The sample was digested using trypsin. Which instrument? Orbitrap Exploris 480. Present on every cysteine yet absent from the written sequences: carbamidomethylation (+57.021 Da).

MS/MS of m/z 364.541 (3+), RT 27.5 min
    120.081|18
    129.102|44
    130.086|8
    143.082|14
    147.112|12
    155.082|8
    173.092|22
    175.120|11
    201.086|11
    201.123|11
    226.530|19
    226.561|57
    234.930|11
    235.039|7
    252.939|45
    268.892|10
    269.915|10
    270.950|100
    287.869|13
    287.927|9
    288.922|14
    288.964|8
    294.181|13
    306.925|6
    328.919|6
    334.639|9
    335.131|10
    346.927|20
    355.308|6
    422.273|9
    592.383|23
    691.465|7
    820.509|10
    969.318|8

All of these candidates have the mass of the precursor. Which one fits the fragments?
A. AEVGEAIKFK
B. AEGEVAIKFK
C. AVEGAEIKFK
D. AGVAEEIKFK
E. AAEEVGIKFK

Final answer: E, AAEEVGIKFK.

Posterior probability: 99%
Labelled peaks: y1-H2O 129.10 | y5 592.38 | immonium F 120.08 | b2 143.08 | y2 294.18 | y1 147.11 | y7 820.51 | y3 422.27 | y1-NH3 130.09